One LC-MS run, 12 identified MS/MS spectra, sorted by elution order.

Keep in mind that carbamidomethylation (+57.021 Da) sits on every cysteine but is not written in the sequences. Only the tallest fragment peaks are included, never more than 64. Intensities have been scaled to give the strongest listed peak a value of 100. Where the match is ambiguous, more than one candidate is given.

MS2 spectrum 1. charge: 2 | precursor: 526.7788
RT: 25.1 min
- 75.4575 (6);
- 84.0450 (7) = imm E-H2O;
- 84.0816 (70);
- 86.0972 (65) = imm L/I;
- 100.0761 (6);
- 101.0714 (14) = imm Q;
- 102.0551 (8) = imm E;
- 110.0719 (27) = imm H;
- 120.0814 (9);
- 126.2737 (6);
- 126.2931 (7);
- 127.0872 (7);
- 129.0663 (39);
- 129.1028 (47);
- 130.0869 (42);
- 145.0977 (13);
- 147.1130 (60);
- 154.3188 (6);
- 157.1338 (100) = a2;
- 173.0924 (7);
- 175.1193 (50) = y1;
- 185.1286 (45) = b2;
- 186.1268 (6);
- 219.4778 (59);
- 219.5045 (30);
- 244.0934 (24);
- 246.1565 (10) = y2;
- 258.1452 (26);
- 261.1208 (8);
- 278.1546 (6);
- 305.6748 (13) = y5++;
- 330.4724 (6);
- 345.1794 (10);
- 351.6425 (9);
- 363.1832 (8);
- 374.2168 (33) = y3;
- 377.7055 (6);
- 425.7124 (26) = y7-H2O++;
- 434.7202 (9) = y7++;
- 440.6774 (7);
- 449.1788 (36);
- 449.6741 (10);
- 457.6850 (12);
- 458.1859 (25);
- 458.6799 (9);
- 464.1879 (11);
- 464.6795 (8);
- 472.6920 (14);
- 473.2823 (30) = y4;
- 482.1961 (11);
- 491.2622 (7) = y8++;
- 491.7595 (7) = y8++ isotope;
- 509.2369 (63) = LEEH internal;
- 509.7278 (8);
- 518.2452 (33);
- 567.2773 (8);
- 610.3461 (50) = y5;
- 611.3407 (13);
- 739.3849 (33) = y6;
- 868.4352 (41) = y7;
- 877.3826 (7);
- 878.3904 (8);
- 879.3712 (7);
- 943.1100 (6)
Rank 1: ALEEHVQAR (very strong)

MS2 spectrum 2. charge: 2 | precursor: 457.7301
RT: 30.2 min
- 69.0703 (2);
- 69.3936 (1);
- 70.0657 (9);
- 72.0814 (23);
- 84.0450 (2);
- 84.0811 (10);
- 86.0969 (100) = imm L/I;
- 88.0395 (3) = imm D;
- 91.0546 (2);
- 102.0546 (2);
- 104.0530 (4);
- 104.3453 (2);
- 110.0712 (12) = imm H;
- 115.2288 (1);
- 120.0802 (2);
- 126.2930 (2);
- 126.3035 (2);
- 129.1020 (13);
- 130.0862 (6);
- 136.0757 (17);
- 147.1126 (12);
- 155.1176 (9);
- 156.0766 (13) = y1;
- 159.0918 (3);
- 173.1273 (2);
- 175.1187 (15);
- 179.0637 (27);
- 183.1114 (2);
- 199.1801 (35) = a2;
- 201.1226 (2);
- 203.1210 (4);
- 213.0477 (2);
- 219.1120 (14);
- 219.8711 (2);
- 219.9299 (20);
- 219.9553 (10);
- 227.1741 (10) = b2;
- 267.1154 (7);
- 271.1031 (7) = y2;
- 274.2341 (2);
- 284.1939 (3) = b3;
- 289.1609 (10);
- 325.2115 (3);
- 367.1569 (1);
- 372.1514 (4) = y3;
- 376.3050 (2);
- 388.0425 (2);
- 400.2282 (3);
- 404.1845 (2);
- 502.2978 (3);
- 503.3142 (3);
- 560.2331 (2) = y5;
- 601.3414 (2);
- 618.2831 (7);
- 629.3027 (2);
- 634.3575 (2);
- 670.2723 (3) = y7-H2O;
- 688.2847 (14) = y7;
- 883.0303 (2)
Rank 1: ILGATSTDH (strong)

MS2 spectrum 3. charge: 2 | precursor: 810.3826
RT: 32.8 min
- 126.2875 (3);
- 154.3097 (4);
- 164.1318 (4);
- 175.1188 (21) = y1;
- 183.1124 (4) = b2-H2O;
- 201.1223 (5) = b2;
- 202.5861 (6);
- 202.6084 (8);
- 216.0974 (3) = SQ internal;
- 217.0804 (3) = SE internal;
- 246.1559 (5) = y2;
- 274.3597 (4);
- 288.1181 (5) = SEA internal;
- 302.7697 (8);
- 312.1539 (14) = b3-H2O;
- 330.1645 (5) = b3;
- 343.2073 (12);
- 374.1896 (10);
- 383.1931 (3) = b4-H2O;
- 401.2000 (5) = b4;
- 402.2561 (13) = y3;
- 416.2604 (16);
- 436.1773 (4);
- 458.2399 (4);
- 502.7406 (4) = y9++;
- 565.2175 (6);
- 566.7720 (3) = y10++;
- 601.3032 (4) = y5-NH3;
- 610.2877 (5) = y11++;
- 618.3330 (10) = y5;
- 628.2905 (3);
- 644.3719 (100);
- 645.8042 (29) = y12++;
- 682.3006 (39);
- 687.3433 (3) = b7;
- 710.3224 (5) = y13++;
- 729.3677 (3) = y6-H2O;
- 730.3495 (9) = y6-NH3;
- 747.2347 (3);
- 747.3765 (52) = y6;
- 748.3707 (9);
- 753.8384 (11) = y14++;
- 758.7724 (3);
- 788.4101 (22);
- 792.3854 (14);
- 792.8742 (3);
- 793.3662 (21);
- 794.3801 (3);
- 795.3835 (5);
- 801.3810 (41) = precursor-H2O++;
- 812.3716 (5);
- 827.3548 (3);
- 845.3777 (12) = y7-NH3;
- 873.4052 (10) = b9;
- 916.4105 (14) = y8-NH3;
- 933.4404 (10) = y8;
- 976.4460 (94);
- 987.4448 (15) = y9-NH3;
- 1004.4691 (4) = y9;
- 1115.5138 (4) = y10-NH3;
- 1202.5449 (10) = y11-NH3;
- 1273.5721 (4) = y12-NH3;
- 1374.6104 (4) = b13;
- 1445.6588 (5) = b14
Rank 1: LSEASQAADESERAR (very strong)

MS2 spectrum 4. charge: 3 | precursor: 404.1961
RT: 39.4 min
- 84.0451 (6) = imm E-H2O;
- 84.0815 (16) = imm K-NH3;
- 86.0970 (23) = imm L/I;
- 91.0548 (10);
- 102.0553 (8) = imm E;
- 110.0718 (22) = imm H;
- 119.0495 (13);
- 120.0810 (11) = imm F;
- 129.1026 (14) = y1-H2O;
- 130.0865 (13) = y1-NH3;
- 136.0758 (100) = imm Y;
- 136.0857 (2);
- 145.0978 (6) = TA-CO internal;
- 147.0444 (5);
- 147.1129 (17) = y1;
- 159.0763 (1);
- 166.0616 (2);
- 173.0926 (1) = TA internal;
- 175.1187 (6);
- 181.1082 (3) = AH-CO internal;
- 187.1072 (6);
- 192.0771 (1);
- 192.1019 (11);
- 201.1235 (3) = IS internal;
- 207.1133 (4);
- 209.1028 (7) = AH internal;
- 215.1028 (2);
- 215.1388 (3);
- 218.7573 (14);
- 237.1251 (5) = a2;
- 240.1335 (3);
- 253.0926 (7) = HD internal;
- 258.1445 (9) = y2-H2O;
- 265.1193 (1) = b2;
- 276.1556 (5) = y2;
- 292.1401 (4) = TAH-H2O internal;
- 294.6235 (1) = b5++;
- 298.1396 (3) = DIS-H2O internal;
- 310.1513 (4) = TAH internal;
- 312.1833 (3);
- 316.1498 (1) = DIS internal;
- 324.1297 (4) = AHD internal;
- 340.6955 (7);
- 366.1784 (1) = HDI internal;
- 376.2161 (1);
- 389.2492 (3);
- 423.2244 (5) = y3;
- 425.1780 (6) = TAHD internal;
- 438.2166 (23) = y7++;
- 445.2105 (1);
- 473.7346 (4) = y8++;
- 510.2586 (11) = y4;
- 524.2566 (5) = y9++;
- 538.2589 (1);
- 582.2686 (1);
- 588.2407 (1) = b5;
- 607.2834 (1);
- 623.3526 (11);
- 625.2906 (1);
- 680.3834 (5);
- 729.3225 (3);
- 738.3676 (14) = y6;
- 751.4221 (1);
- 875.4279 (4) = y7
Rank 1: YTAHDISFEK (very strong)

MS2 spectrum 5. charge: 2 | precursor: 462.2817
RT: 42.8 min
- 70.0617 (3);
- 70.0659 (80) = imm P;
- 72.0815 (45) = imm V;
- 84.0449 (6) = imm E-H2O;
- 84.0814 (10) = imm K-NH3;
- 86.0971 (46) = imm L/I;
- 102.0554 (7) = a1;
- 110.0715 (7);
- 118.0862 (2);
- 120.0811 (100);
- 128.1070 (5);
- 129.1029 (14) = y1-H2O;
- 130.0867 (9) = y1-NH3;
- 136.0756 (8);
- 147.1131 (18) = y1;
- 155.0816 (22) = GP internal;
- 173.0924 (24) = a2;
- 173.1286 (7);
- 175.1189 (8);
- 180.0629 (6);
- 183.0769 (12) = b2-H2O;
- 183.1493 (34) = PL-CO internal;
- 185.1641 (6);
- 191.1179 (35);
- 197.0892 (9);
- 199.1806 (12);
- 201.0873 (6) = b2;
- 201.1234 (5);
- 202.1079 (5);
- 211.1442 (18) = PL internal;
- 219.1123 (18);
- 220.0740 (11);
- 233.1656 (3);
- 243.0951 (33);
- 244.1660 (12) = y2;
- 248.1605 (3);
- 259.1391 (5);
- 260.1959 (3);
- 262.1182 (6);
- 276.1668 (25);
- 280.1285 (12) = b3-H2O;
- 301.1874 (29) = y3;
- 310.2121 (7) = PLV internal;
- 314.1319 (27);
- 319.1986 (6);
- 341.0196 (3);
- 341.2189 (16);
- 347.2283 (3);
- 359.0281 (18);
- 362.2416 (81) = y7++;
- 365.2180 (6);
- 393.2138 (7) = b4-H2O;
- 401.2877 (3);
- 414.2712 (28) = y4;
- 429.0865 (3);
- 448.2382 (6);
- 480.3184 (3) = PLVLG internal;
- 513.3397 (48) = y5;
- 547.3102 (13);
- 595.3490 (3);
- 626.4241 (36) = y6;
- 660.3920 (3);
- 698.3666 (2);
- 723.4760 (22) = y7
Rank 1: EAPLVLGPK (very strong)

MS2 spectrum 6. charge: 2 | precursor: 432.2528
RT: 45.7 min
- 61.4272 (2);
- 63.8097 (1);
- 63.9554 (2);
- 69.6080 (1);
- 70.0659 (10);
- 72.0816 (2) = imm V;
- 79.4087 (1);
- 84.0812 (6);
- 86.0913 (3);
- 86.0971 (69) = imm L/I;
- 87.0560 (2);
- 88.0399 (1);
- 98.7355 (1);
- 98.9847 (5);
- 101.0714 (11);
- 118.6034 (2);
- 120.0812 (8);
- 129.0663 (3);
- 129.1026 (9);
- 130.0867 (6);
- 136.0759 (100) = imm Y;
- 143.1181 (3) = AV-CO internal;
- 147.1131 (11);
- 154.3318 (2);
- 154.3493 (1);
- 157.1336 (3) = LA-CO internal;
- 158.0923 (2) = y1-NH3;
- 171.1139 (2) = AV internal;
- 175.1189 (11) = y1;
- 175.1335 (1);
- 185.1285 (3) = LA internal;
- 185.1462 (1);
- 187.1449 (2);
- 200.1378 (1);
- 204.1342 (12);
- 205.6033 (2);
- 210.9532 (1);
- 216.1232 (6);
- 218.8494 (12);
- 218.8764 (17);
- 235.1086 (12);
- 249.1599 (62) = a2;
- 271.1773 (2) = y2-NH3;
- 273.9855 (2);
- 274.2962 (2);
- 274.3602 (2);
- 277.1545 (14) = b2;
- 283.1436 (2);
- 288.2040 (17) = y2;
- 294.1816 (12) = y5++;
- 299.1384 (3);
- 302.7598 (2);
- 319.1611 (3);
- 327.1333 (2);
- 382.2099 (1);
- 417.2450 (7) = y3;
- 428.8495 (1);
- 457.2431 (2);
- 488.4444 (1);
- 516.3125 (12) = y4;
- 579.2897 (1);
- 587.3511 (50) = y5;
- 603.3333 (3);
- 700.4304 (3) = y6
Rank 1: YLAVELR (very strong)

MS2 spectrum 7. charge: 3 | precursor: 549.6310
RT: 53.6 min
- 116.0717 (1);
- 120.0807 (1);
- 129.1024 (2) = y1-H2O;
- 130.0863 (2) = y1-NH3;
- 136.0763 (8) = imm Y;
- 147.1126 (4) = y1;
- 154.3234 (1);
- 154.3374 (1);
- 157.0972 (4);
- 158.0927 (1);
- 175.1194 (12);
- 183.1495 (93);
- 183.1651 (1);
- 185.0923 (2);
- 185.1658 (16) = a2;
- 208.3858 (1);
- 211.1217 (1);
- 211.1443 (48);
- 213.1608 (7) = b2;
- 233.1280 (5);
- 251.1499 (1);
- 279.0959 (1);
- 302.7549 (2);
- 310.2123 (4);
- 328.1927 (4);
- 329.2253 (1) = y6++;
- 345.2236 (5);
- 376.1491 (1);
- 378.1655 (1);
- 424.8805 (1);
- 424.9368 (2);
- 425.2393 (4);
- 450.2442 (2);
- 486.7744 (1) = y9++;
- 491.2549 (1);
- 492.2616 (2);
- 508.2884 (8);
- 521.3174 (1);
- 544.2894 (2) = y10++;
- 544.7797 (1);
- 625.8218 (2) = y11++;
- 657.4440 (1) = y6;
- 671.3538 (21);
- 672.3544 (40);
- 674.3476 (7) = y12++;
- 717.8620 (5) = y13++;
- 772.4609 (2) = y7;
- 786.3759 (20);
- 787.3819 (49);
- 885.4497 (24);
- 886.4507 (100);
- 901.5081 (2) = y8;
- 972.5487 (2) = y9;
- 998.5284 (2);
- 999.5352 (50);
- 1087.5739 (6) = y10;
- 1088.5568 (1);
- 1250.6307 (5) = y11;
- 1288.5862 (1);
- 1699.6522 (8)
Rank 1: VLSPYDAEDARGLLK (strong)

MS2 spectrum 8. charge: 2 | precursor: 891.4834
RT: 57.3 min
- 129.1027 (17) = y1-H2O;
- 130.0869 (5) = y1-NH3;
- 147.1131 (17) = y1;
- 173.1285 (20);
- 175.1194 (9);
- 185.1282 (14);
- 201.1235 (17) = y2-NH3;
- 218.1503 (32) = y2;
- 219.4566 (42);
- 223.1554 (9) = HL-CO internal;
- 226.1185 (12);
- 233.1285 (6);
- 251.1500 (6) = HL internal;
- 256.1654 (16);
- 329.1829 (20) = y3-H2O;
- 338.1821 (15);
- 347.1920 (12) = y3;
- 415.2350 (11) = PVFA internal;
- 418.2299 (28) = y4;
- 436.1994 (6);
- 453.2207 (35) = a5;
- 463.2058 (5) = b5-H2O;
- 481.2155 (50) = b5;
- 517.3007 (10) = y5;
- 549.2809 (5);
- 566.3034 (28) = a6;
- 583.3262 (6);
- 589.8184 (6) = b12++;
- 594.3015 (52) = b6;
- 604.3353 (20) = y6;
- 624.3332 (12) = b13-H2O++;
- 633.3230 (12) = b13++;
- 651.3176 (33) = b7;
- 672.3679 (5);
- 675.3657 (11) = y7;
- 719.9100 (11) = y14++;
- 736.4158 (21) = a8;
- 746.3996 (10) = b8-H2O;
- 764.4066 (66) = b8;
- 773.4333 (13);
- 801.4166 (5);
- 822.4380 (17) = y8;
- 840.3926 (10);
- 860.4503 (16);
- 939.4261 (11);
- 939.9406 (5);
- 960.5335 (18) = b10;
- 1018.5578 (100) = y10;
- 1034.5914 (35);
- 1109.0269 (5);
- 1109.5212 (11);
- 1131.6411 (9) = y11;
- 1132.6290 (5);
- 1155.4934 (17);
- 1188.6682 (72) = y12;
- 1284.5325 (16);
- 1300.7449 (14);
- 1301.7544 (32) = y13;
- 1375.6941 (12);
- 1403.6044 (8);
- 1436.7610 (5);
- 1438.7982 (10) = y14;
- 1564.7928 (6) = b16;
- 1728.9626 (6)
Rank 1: GGTQHLGLPVFASVAEAK (very strong)

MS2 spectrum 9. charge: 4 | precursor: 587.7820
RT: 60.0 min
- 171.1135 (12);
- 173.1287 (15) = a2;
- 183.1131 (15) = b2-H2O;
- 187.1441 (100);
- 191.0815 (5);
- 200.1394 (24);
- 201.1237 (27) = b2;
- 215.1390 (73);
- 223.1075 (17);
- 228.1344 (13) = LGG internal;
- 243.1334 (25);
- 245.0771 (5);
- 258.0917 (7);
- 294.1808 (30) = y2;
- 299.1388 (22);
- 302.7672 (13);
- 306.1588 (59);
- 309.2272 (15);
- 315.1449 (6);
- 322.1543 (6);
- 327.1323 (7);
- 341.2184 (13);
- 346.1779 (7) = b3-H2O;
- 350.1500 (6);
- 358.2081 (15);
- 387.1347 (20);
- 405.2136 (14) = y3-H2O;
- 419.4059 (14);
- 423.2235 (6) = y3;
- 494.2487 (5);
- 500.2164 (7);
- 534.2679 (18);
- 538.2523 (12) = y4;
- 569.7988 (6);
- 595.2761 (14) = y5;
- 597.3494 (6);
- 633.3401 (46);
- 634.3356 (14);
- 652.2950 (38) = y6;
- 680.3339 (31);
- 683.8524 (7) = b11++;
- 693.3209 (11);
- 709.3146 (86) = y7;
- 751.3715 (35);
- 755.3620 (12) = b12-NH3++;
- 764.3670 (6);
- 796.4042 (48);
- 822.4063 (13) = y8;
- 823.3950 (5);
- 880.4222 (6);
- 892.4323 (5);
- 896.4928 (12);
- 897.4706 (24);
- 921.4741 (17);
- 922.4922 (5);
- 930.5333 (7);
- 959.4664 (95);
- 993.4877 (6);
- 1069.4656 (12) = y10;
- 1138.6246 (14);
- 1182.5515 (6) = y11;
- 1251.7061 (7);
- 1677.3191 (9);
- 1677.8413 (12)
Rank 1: LSYWQLTHHLSCLGGGDEFK (very strong)

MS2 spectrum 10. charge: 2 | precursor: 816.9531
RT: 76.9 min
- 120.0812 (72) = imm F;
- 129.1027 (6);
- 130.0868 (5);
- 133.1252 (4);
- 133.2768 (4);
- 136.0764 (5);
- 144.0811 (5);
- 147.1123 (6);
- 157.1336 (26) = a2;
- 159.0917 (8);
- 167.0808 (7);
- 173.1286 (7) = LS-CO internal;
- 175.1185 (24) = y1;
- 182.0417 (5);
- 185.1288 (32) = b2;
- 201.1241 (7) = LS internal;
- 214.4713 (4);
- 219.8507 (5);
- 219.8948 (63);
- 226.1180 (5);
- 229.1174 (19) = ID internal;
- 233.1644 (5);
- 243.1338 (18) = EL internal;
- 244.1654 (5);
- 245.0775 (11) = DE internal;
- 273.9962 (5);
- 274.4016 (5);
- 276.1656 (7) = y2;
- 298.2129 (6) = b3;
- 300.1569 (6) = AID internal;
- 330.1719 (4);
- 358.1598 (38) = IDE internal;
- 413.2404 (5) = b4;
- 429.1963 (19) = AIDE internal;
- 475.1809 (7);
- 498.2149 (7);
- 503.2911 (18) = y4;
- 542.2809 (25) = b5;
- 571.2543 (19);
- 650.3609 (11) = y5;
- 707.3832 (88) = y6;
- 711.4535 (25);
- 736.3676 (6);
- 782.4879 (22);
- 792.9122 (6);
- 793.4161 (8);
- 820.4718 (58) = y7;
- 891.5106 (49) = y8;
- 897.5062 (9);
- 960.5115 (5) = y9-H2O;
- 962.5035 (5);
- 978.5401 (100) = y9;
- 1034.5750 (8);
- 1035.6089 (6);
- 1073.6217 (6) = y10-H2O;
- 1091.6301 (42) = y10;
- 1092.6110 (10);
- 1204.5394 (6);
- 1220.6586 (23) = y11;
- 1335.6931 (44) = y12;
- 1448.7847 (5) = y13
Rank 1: LAIDELSALGFLNTR (very strong)

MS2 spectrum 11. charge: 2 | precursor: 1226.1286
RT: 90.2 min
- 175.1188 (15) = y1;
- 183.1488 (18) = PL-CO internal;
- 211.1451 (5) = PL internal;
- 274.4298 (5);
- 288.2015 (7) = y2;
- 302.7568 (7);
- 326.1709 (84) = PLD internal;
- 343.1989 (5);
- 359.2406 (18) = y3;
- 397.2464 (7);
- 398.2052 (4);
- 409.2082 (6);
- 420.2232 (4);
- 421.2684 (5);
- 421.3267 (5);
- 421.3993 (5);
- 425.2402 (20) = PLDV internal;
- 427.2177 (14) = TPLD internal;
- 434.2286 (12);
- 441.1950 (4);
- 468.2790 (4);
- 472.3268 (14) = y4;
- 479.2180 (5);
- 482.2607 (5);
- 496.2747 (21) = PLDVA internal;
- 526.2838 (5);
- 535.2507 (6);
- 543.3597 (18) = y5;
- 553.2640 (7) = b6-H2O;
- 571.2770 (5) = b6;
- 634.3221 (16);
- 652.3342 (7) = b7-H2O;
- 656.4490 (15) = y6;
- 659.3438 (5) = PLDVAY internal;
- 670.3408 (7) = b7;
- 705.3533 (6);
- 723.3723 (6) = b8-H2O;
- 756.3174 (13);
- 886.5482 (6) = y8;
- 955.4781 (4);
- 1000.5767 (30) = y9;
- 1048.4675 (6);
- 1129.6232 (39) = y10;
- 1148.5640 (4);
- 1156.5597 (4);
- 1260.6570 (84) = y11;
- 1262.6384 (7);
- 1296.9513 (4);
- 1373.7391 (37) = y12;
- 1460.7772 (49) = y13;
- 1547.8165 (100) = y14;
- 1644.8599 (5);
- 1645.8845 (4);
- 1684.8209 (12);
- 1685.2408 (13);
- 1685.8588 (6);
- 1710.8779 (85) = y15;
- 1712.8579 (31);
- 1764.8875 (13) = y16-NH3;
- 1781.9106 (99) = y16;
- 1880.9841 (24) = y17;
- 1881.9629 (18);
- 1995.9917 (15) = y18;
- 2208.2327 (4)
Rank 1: GSTPLDVAYSSLMENTELALALR (very strong)

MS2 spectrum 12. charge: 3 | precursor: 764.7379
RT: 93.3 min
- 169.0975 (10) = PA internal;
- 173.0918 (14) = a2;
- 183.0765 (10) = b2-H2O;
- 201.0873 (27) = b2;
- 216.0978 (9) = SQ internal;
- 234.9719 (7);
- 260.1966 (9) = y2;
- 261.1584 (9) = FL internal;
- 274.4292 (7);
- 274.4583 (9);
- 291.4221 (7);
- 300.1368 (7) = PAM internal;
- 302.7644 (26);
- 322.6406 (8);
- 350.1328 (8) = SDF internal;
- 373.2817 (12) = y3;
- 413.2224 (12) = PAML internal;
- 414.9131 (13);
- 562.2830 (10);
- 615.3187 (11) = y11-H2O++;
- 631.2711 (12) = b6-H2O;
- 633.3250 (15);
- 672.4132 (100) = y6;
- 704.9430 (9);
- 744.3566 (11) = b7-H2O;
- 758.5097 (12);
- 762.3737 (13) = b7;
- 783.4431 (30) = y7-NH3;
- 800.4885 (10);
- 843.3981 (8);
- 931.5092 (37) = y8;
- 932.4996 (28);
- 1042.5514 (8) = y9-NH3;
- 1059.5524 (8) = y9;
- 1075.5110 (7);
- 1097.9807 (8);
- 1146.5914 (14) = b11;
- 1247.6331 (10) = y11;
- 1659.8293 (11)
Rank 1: EAVSDFLVALTSQMQPAMLLK (strong)

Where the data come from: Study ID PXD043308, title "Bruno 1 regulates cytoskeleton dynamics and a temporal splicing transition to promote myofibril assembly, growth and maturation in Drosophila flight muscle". This one is from Drosophila melanogaster. Peptides were produced with trypsin as the protease. Instrument used: Q Exactive HF. Fragmentation used: HCD.